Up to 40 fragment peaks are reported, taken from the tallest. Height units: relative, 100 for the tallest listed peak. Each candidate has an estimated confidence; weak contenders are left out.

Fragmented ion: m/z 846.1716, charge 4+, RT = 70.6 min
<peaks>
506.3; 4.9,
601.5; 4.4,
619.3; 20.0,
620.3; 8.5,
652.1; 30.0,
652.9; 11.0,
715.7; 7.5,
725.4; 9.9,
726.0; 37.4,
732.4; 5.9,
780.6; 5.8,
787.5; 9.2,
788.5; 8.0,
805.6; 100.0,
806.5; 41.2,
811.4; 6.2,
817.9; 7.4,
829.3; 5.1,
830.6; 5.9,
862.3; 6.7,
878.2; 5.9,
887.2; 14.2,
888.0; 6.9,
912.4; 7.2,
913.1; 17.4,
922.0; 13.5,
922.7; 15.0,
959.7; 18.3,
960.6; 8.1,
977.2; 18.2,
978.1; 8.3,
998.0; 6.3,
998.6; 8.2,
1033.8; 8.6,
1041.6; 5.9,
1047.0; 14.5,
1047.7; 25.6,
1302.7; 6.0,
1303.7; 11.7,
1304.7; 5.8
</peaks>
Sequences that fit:
1. DKFDIPLKDDELETLPFYRPDENSPEMK, probability 99%
Modified residues: none; Precursor mass error: +13.3 ppm; Explained intensity: 53%; Bonds covered: 11 of 27; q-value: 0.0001; Order not shown by the fragments: D1-K2, P6-L7, K8-D10, P16-K28
What each peak is:
<peaks>
506.3; 4.9 <b4>,
601.5; 4.4 <?>,
619.3; 20.0 <b5>,
620.3; 8.5 <b5 13C>,
652.1; 30.0 <y16^3>,
652.9; 11.0 <?>,
715.7; 7.5 <?>,
725.4; 9.9 <?>,
726.0; 37.4 <?>,
732.4; 5.9 <y18^3>,
780.6; 5.8 <?>,
787.5; 9.2 <?>,
788.5; 8.0 <?>,
805.6; 100.0 <y13^2>,
806.5; 41.2 <?>,
811.4; 6.2 <b7-18>,
817.9; 7.4 <?>,
829.3; 5.1 <b7>,
830.6; 5.9 <b14^2>,
862.3; 6.7 <y14^2>,
878.2; 5.9 <b15-18^2>,
887.2; 14.2 <b15^2>,
888.0; 6.9 <?>,
912.4; 7.2 <y15^2>,
913.1; 17.4 <?>,
922.0; 13.5 <y23^3>,
922.7; 15.0 <?>,
959.7; 18.3 <y24^3>,
960.6; 8.1 <?>,
977.2; 18.2 <y16^2>,
978.1; 8.3 <?>,
998.0; 6.3 <y25^3>,
998.6; 8.2 <?>,
1033.8; 8.6 <y17^2>,
1041.6; 5.9 <?>,
1047.0; 14.5 <y26^3>,
1047.7; 25.6 <?>,
1302.7; 6.0 <?>,
1303.7; 11.7 <?>,
1304.7; 5.8 <?>
</peaks>

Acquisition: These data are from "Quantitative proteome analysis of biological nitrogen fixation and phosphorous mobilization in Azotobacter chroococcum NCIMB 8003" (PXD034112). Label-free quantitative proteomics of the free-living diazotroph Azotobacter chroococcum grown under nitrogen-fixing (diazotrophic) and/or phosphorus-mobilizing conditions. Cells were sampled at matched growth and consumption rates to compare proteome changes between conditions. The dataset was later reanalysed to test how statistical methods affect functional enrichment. Cells washed in phosphate buffer, sonicated, proteins precipitated with 2D Clean-Up kit, resuspended in urea buffer; label-free LC-MS/MS on Orbitrap Fusion. The sample: organism: Azotobacter chroococcum; strain: NCIMB 8003; material: cells. Proteolysis: trypsin. Fragment spectra were generated by CID and measured on Orbitrap Fusion. Fragment masses are of low resolution, good to about 0.5 m/z.